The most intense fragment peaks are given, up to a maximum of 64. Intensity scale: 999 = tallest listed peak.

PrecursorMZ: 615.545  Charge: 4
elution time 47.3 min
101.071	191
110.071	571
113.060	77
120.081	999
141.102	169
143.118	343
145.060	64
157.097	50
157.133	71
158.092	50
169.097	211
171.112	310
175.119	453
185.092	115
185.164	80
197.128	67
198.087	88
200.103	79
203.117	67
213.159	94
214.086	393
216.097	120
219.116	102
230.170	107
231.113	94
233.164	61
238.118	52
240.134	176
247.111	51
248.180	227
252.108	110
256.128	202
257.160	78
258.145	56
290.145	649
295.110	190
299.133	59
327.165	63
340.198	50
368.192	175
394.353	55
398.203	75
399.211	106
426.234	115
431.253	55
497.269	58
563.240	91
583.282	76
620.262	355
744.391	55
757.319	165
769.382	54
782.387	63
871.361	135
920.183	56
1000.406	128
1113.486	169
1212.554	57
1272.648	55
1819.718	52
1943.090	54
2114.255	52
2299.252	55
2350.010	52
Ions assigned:
175.119  y1 +R
290.145  y2 +D
563.240  y5 +ASD
620.262  y6 +G
757.319  y7 +H
871.361  y8 +N
1000.406  y9 +E
1113.486  y10 +I
1212.554  y11 +V
171.112  b2 +VA
258.145  b3 +S
426.234  b5 +PA
497.269  b6 +A
769.382  b9 +QSG
158.092  y1-NH3
240.134  b3-H2O
143.118  a2
141.102  int(PA-CO)
145.060  int(SG)
157.097  int(SP-CO)
169.097  int(PA)
185.092  int(SP)
185.164  int(VI-CO)
198.087  int(QS-H2O)
200.103  int(AQ)
213.159  int(VI)
216.097  int(QS)
219.116  int(M[Oxidation]V-CO)
238.118  int(ASP-H2O)
247.111  int(M[Oxidation]V)
252.108  int(NH)
256.128  int(ASP)
295.110  int(FM[Oxidation])
327.165  int(ASPA)
368.192  int(PAAQ)
101.071  imm Q
110.071  imm H
120.081  imm F
Assignment: VASPAAQSGAIFM[Oxidation]VIENHGASDDR
Estimated confidence: 99%
Modified residues: oxidation on M13 | Molecular formula: C103H163N31O37S | Share of listed intensity explained: 76% | Bonds covered: 14 of 23 | From protein: Copper chaperone PCu(A)C (D1114_16400, A0AAX1UHT2) | Residues: 34-57 | Taxon: Cereibacter sphaeroides | Stretches of unproven order: V1-A2, P4-A5, Q7-G9, A10-M13, A20-D22

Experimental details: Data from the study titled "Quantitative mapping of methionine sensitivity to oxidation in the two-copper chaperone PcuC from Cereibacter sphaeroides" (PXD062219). Species: Cereibacter sphaeroides. Sample conditions: material: purified recombinant protein (PcuC). enzyme=trypsin. Spectra were acquired on Q Exactive.